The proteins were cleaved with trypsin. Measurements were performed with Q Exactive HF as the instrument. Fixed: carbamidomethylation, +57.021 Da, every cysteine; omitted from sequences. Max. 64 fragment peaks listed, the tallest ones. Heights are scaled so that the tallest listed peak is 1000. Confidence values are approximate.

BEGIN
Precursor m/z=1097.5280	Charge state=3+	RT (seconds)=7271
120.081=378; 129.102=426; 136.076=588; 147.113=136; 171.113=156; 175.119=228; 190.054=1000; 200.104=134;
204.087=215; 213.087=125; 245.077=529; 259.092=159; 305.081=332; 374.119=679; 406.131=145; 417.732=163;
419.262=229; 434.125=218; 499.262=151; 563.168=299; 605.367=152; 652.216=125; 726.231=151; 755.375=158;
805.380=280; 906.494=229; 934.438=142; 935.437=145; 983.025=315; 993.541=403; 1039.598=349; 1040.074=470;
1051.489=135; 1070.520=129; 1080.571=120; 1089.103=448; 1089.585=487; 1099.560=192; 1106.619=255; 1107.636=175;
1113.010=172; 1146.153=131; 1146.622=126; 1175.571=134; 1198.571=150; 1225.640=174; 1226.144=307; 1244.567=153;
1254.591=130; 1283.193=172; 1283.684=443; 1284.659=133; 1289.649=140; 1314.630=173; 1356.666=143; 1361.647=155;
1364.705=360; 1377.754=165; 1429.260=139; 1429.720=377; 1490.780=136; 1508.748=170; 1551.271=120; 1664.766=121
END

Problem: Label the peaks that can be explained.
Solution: 190.05 = b1, 374.12 = internal-DEE, 136.08 = immonium Y, 245.08 = internal-DE, 1089.59 = y11-NH3, 1089.10 = y21(2+), 1283.68 = y24(2+) 13C, 129.10 = y1-H2O, 993.54 = y10, 1364.71 = y25(2+), 305.08 = b2, 983.03 = y19(2+), 1226.14 = y23(2+) 13C, 563.17 = b4, 1106.62 = y11, 419.26 = y4, 906.49 = y9, 434.13 = b3, 1225.64 = y23(2+), 1283.19 = y24(2+), 259.09 = internal-EE, 171.11 = internal-LG, 605.37 = y6, 726.23 = b5, 406.13 = a3, 147.11 = y1, 1490.78 = y14-H2O, 1080.57 = y21-NH3(2+), 1551.27 = y28(2+)

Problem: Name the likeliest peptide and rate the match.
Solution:
  (+42.01)-M(+15.99)DEEYDCIVLGTGLKECIISGMLSVSGKK (0.99)

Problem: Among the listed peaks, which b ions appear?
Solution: b1, b2, b3, b4 and b5.

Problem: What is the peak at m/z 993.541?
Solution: mz=993.541; ion=y10; description=the last 10 residues (SGMLSVSGKK), charge 1+

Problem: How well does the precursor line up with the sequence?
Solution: The expected m/z is 1097.5270, making the error +1.0 ppm.